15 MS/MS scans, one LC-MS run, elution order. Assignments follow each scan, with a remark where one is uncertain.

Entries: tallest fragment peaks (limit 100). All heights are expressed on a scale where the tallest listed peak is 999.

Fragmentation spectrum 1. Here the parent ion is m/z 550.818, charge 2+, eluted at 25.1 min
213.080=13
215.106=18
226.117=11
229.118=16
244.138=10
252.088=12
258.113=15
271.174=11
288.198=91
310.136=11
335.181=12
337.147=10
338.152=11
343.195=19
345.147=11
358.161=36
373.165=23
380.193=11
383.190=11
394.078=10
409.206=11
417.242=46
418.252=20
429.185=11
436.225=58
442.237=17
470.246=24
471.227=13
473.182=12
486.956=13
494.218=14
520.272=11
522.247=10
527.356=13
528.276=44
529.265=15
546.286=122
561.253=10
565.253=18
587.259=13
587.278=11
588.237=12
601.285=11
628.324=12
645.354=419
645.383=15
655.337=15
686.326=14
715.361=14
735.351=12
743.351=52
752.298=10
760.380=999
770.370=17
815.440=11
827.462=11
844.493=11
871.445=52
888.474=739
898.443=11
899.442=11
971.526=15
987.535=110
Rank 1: LVKDVEELR (99%)
Explained intensity: 83%
Neutral mass: 1099.621 Da
Residues whose order the peaks leave open: L8-R9
Peak assignments: int VE (229.118), y2-NH3 (271.174), y2 (288.198), int VKD (343.195), int VEE (358.161), y3 (417.242), y7-NH3(2+) (436.225), int DVEE (473.182), y4-H2O (528.276), y4 (546.286), y5-NH3 (628.324), y5 (645.354), y6-NH3 (743.351), y6 (760.380), y7-NH3 (871.445), y7 (888.474), y8 (987.535)

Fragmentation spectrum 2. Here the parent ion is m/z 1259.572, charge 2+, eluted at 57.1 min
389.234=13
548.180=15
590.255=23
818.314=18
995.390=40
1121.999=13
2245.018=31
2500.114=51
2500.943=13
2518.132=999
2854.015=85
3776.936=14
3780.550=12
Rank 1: C(+57.02)ISQTTSC(+57.02)GPPPDVNDADTIELK (60%)
Neutral mass: 2517.129 Da
Peak assignments: y3 (389.234), b5 (590.255), b9 (995.390), y21 (2245.018), precursor (2518.132)

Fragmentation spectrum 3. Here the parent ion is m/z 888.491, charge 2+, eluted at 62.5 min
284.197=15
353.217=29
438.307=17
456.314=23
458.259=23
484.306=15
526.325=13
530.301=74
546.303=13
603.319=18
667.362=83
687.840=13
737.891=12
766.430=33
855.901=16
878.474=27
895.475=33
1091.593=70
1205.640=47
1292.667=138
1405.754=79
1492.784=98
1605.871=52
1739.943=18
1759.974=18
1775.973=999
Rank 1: GILSLSGGPVEVHGLQGR (50%); or GIISLSGGPVEVHGLQGR (50%)
Leucine and isoleucine cannot be told apart here.
Neutral mass: 1774.967 Da
Peak assignments under the best match: b3 (284.197), b4-H2O (353.217), a5 (456.314), b5 (484.306), y5 (530.301), y10(2+) (546.303), y12(2+) (603.319), y6 (667.362), y15-H2O(2+) (737.891), y7 (766.430), y8 (895.475), y10 (1091.593), y12 (1205.640), y13 (1292.667), y14 (1405.754), y15 (1492.784), y16 (1605.871), precursor (1775.973)

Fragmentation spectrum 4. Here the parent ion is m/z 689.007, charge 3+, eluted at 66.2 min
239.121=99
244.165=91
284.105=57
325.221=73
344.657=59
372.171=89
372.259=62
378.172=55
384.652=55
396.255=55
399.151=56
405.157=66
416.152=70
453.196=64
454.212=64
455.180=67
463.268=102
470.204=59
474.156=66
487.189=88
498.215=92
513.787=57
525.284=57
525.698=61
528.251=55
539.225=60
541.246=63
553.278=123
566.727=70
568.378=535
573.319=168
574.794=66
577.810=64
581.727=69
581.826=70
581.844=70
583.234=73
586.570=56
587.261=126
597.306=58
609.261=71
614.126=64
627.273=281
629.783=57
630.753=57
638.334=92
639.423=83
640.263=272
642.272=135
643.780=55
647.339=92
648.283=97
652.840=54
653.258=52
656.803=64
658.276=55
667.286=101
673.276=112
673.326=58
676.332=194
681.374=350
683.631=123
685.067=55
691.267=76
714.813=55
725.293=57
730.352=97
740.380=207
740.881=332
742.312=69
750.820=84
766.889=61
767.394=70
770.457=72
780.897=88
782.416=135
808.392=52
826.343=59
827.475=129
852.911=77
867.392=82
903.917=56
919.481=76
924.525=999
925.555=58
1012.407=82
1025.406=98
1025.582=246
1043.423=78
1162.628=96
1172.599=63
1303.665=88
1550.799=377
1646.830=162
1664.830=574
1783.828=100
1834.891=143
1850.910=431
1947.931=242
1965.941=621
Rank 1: VDWNAWMHTPGMAPVKPK (99%)
Explained intensity: 51%
Neutral mass: 2063.999 Da
Residues whose order the peaks leave open: P14-V15, P17-K18
Peak assignments: y2 (244.165), int PVK (325.221), y3 (372.259), int DWN (416.152), int PGMAP (454.212), int DWNA (487.189), int PGMAPV (553.278), y5 (568.378), y11-NH3(2+) (573.319), y11(2+) (581.826), y12-H2O(2+) (638.334), y6 (639.423), y12(2+) (647.339), b11(2+) (648.283), y13(2+) (740.380), y13(2+) iso1 (740.881), y14-H2O(2+) (766.889), y14-NH3(2+) (767.394), y7 (770.457), y8 (827.475), y9 (924.525), y10 (1025.582), y11 (1162.628), y14 (1550.799), y15-H2O (1646.830), y15 (1664.830), y16 (1850.910), y17-H2O (1947.931), y17 (1965.941)

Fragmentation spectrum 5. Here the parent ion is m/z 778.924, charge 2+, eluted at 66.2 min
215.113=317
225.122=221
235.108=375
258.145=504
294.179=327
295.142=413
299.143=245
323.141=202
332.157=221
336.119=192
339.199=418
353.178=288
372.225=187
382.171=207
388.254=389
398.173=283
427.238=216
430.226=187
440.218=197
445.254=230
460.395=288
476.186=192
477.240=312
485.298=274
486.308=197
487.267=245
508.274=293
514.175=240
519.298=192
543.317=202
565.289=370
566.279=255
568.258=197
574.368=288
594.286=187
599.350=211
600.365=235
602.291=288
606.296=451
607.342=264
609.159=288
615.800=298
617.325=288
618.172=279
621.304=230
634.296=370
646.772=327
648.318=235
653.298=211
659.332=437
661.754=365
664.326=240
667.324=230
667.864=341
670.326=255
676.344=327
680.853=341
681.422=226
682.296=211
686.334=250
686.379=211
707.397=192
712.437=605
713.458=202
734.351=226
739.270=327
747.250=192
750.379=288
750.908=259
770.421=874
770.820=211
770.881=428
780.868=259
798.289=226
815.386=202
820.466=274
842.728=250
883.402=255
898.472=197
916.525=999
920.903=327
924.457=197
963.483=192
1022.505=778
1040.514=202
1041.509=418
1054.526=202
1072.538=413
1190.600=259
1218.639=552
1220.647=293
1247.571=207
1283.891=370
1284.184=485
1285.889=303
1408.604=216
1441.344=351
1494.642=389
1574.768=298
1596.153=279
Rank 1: GPAISSQGFLNPLQK (45%); or GPALSSQGFLNPLQK (45%)
Leucine and isoleucine cannot be told apart here.
Neutral mass: 1555.833 Da
Peak assignments under the best match: y2-NH3 (258.145), b4 (339.199), y3 (388.254), y5 (599.350), y6 (712.437), precursor-NH3(2+) (770.421), y8 (916.525), b11-H2O (1054.526), b11 (1072.538), y11 (1218.639)

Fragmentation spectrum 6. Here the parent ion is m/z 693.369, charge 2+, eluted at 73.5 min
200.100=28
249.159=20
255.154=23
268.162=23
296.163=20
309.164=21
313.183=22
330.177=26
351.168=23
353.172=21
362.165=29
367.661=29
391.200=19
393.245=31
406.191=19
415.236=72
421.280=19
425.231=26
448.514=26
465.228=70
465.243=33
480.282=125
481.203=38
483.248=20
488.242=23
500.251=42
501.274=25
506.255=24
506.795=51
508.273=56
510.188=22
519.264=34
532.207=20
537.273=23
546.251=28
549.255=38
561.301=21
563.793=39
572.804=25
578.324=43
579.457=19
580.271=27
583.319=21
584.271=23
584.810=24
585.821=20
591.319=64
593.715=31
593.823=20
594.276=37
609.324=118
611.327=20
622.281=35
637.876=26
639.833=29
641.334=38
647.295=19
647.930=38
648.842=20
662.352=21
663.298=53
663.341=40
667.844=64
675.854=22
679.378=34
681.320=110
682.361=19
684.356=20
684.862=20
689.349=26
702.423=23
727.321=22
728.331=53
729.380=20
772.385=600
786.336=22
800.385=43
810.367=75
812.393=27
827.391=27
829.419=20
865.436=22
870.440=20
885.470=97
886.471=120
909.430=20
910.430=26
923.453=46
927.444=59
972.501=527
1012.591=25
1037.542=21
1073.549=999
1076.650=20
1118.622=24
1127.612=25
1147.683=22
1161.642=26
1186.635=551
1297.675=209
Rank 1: SPKTSLYIEGYK (70%); or SPKTSLYEIGYK (10%)
The peaks leave doubt about the order of one residue pair.
Neutral mass: 1384.723 Da
Peak assignments under the best match: b3-NH3 (296.163), b3 (313.183), y9(2+) (537.273), y5-H2O (591.319), y5 (609.324), y11-NH3(2+) (641.334), precursor-H2O(2+) (684.356), precursor-NH3(2+) (684.862), y6 (772.385), y7 (885.470), y8 (972.501), y9 (1073.549)

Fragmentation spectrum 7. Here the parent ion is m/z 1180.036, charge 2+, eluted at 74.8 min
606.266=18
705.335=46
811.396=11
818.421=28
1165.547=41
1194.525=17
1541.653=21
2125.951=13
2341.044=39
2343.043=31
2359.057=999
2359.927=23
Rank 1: FSGWQVIDC(+57.02)TPQETSDGLYR (90%)
Explained intensity: 92%
Neutral mass: 2358.057 Da
Residues whose order the peaks leave open: F1-Q5, D8-T10, P11-E13, T14-R20
Peak assignments: b5 (606.266), b6 (705.335), y7 (811.396), b7 (818.421), y10 (1165.547), b10 (1194.525), y13 (1541.653), precursor (2359.057)

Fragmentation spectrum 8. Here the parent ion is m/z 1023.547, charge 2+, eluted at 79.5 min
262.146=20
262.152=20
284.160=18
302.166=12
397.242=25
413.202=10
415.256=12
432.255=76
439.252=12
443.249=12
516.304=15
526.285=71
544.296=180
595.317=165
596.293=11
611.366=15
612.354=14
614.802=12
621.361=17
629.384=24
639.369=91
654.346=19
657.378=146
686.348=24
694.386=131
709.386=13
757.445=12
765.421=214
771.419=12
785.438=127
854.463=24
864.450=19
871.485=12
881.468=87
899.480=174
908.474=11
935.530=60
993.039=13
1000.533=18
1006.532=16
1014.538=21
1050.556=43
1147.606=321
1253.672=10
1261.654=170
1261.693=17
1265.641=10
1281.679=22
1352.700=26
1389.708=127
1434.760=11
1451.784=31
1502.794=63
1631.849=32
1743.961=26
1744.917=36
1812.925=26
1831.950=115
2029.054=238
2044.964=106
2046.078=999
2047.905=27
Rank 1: TISLEIQNPDGIAVYGISR (99%)
Explained intensity: 82%
Neutral mass: 2045.079 Da
Residues whose order the peaks leave open: T1-I2, G11-I12, G16-I17, S18-R19
Peak assignments: y2 (262.152), b3-H2O (284.160), b3 (302.166), b4-H2O (397.242), b4 (415.256), y4 (432.255), int ISLE (443.249), a5 (516.304), b5-H2O (526.285), b5 (544.296), y5 (595.317), a6 (629.384), b6-H2O (639.369), b6 (657.378), y13-H2O(2+) (686.348), y6 (694.386), a7 (757.445), y7 (765.421), b7 (785.438), y16-NH3(2+) (864.450), a8 (871.485), b8-H2O (881.468), b8 (899.480), y9 (935.530), precursor-H2O(2+) (1014.538), y10 (1050.556), y11 (1147.606), y12 (1261.654), b13 (1352.700), y13 (1389.708), y14 (1502.794), y16 (1744.917), y17 (1831.950), precursor (2046.078)

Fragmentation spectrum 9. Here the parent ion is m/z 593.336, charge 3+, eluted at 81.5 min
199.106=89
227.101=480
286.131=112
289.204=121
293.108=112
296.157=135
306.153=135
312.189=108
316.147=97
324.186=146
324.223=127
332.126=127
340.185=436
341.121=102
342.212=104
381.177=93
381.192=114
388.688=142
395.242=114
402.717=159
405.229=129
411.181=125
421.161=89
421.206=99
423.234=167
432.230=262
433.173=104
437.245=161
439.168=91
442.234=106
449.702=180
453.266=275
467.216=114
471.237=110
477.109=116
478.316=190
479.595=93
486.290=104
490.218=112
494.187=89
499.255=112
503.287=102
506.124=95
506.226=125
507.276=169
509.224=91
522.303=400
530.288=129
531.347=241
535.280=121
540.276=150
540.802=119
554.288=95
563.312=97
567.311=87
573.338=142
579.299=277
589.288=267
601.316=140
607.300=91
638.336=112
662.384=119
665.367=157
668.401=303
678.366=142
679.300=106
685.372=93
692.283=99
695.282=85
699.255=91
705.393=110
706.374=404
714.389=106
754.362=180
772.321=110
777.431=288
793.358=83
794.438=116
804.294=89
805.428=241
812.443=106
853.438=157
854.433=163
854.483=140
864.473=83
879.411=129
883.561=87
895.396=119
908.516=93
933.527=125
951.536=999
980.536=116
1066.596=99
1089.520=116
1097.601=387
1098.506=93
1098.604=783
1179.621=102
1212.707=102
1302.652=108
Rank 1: QVPEILFPWHSVVVK (90%)
Explained intensity: 18%
Neutral mass: 1776.986 Da
Residues whose order the peaks leave open: Q1-I5, S11-K15
Peak assignments: y5 (531.347), y9-H2O(2+) (540.802), b5 (567.311), b6-H2O (662.384), y6 (668.401), y7 (854.483), y8-H2O (933.527), y8 (951.536), y9 (1098.604)

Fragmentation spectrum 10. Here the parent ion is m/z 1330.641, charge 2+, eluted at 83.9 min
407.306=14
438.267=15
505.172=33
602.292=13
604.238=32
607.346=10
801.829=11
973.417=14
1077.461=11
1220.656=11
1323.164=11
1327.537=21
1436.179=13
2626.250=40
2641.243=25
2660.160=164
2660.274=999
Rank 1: DGC(+57.02)TAVIDTGSSYITGPASSISILM(+15.99)K (60%)
Neutral mass: 2659.267 Da
Peak assignments: b5 (505.172), b6 (604.238), y5 (607.346), b11 (1077.461), y12 (1220.656), b13 (1327.537), precursor (2660.274)

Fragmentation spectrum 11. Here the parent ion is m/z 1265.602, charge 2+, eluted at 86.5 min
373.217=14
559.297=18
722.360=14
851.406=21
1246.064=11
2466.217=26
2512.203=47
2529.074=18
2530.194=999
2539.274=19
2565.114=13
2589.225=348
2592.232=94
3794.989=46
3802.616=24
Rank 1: LGGSLQYIM(+15.99)GEQTWVEYWPTR (60%)
Neutral mass: 2529.189 Da
Peak assignments: y3 (373.217), y4 (559.297), y5 (722.360), y6 (851.406), precursor (2530.194)

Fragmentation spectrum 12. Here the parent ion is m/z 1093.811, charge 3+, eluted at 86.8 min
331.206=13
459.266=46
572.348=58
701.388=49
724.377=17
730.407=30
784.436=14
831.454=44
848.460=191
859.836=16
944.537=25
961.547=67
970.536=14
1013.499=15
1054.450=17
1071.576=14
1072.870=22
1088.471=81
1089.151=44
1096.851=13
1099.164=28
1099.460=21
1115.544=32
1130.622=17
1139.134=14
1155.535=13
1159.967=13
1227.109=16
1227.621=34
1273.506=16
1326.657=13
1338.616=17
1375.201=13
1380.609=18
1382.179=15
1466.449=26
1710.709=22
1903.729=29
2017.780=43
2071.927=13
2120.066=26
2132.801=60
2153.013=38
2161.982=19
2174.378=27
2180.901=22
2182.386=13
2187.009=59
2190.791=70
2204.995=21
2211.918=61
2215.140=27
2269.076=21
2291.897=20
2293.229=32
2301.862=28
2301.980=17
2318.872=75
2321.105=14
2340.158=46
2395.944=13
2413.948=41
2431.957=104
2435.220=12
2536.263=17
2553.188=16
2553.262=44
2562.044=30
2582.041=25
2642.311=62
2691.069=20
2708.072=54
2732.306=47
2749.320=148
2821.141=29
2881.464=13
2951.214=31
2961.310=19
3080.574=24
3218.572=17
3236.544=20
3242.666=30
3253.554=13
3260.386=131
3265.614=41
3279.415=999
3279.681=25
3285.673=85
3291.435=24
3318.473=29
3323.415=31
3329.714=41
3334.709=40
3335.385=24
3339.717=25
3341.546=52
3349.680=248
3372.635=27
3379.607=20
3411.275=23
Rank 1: LKAEFESSDYSDDDDDANDWLFELQGVR (90%)
Explained intensity: 42%
Neutral mass: 3278.411 Da
Residues whose order the peaks leave open: L1-F5, S7-D16, G26-R28
Peak assignments: y3 (331.206), y4 (459.266), y5 (572.348), y6 (701.388), y12(2+) (724.377), y7 (848.460), y8 (961.547), b17 (1903.729), b18 (2017.780), b19 (2132.801), b20-NH3 (2301.862), b20 (2318.872), b21-H2O (2413.948), b21 (2431.957), y22 (2562.044), y23 (2691.069), b23 (2708.072), b24 (2821.141), precursor (3279.415)

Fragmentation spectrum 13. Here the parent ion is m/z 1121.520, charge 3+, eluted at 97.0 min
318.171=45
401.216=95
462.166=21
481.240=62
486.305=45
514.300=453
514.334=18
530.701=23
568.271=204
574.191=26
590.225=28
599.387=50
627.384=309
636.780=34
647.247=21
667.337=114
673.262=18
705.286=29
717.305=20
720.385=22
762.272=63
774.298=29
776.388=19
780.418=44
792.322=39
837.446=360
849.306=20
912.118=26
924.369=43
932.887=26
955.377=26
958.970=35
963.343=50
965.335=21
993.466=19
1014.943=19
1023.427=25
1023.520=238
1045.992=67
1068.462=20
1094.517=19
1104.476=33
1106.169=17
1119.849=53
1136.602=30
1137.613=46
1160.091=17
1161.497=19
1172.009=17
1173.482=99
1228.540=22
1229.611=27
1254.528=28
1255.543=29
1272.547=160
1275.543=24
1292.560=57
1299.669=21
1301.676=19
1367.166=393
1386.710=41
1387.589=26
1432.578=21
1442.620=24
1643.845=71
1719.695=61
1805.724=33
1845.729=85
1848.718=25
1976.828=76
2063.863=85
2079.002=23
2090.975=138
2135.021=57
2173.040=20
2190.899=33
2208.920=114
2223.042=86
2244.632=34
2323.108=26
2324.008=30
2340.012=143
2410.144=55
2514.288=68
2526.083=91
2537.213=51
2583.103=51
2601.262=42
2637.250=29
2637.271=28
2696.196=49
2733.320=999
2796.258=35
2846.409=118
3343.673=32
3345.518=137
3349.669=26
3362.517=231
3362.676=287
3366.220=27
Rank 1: VDSC(+57.02)QGDSGGPLVC(+57.02)TDASGLSYLWGIVSYGNK (99%)
Explained intensity: 39%
Neutral mass: 3361.538 Da
Residues whose order the peaks leave open: V1-C4, P11-L12, T15-A17, S18-L20, Y29-K32
Peak assignments: b4 (462.166), y4 (481.240), y5 (568.271), b5 (590.225), b6 (647.247), y6 (667.337), b7 (762.272), y7 (780.418), y8 (837.446), b8 (849.306), b10 (963.343), y9 (1023.520), y19(2+) (1045.992), y10 (1136.602), b12 (1173.482), b13-H2O (1254.528), b13 (1272.547), y11 (1299.669), y12 (1386.710), b14 (1432.578), y15 (1643.845), b17 (1719.695), b19-H2O (1845.729), b20 (1976.828), b21 (2063.863), y19 (2090.975), y20-NH3 (2173.040), b22-H2O (2208.920), b23 (2340.012), b24 (2526.083), b25 (2583.103), y25 (2601.262), b26 (2696.196), precursor (3362.517)

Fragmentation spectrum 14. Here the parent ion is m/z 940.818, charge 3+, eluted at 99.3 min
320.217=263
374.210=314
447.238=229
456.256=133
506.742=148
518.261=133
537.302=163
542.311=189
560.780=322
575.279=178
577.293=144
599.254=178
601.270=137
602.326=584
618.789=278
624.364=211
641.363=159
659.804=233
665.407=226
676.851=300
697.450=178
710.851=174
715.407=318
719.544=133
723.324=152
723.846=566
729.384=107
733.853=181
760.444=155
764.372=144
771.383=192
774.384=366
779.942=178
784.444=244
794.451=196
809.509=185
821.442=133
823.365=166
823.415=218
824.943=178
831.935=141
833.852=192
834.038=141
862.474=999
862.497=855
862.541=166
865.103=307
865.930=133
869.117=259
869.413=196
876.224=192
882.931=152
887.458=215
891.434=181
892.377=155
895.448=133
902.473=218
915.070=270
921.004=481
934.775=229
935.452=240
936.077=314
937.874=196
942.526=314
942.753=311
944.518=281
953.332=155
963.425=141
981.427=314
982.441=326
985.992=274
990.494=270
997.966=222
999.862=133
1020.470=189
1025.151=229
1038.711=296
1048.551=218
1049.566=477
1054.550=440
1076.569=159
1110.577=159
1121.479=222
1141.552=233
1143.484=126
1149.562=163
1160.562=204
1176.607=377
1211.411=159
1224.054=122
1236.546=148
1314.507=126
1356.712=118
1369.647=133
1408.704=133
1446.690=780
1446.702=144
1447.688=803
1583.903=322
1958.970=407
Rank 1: LPC(+57.02)SYTTSAPASPIVVQWFIEVAGAR (90%)
Explained intensity: 26%
Neutral mass: 2819.432 Da
Residues whose order the peaks leave open: L1-T7, S8-A9, P10-S12, P13-I14, E21-V22, A23-R26
Peak assignments: y4 (374.210), int WFI (447.238), y5-NH3 (456.256), y6 (602.326), y7 (715.407), y14-NH3(2+) (784.444), b7 (823.365), y8 (862.474), b8-H2O (892.377), b9-H2O (963.425), b9 (981.427), y9 (1048.551), y10 (1176.607), b12 (1236.546), b14 (1446.690), b14 iso1 (1447.688), b18 (1958.970)

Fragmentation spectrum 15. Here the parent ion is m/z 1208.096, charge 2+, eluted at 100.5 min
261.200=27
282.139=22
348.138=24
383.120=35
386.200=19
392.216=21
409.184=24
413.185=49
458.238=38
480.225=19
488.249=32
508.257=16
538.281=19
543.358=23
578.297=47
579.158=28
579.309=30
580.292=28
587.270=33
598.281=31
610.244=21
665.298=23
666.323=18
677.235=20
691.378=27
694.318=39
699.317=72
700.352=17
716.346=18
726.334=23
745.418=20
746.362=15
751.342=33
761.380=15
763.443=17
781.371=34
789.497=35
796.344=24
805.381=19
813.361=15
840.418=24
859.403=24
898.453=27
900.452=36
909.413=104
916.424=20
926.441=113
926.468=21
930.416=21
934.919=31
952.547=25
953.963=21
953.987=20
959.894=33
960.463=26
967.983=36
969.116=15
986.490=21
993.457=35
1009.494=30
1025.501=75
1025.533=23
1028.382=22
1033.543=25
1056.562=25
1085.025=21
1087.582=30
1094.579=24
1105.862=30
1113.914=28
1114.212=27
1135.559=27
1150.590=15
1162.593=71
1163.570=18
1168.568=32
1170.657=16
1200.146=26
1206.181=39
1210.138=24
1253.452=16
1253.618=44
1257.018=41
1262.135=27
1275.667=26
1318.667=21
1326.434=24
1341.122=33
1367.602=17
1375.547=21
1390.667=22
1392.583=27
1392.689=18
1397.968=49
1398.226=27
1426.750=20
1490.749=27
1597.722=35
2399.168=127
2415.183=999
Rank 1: VFSMAYNIVDIEENVLC(+57.02)SALK (99%)
Explained intensity: 43%
Neutral mass: 2414.177 Da
Residues whose order the peaks leave open: V1-F2, S3-Y6, E13-V15, C17-K21
Peak assignments: y5 (578.297), y6 (691.378), b6 (699.317), b7-NH3 (796.344), b7 (813.361), a8 (898.453), b8-NH3 (909.413), b8 (926.441), b9 (1025.501), y9 (1033.543), y19(2+) (1085.025), y10 (1162.593), b11 (1253.618), y11 (1275.667), y12 (1390.667), precursor (2415.183)

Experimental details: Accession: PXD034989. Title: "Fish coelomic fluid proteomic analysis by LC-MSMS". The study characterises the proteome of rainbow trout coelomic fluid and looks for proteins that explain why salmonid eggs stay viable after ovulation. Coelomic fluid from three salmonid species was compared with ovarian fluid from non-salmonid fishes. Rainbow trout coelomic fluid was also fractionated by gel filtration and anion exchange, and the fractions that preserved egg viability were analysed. For digestion, trypsin was used. The mass spectrometer was timsTOF Pro.